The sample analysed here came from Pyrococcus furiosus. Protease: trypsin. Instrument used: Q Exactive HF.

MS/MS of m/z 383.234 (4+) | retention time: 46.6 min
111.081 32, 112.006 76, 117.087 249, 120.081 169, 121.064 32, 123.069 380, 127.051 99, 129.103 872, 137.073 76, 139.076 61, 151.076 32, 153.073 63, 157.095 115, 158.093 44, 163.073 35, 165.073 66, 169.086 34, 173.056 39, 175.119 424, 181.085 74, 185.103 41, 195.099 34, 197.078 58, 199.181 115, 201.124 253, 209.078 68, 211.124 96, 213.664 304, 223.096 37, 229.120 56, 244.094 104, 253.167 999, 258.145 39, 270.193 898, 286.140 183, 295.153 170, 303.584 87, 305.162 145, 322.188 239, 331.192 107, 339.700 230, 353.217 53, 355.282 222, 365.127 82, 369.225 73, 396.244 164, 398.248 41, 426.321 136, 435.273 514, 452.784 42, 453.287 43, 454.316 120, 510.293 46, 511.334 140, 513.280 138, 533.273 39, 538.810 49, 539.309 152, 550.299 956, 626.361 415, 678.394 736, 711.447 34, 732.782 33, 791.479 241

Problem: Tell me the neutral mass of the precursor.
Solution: 1528.907 Da, where the mass equals 4 times (m/z − 1.00728).

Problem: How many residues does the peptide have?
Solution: It contains 13 residues.

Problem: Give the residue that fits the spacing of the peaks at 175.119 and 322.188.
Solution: Gap 147.069: phenylalanine (F), residue mass 147.068.

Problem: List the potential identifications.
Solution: LRLAGDLLKDLFR
Assignment confidence: 99%
Could also be: none found

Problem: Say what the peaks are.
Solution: 175.119 [y1], 322.188 [y2], 435.273 [y3], 550.299 [y4], 678.394 [y5], 339.700 [y5++], 791.479 [y6], 396.244 [y6++], 452.784 [y7++], 510.293 [y8++], 538.810 [y9++], 270.193 [b2], 454.316 [b4], 511.334 [b5], 626.361 [b6], 158.093 [y1-NH3], 305.162 [y2-NH3], 533.273 [y4-NH3], 331.192 [y5-NH3++], 253.167 [b2-NH3], 355.282 [a3], 426.321 [a4], 173.056 [internal GD], 201.124 [internal DL-CO], 229.120 [internal DL], 244.094 [internal AGD], 286.140 [internal GDL], 120.081 [imm F], 453.287 [y7++ isotope]

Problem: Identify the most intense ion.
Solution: At m/z 253.167 the ion is b2-NH3, which denotes the first 2 residues (LR), charge 1+ after loss of ammonia.

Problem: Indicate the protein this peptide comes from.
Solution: DNA-directed RNA polymerase subunit beta (PF1564, Q8U0M3), residues 345 to 357.